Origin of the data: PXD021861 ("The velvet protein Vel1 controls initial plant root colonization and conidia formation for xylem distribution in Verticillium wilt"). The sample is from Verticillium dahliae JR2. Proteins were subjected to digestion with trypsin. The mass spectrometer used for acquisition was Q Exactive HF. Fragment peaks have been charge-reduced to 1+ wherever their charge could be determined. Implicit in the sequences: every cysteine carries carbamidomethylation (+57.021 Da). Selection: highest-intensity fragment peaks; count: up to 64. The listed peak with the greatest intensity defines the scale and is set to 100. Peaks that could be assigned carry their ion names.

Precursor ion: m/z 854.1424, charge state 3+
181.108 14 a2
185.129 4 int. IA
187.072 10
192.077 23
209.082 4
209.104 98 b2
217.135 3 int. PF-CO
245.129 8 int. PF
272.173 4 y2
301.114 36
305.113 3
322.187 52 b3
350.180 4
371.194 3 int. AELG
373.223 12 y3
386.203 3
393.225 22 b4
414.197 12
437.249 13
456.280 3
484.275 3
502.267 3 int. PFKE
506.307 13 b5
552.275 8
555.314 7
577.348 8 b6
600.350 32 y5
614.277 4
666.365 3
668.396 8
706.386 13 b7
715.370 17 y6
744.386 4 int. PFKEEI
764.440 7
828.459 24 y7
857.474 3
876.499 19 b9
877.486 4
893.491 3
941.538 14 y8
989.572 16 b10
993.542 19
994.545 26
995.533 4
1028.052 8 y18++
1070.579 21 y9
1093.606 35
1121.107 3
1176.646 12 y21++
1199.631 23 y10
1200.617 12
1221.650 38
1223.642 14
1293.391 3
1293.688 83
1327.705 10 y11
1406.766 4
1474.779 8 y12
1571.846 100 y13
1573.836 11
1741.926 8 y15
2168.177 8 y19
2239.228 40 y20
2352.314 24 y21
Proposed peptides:
#1 AHIALAELGLPFKEEIIDLNTPR (prob. 0.99)
Mods: none
Molecular formula: C117H190N30O34
Calculated monoisotopic mass: 2559.4061 Da
Error: -0.3 ppm
Bond coverage: 19 of 22
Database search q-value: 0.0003
Measured neutral mass: 2559.405 Da
Residues the ladder does not order: A1-H2, L19-N20, P22-R23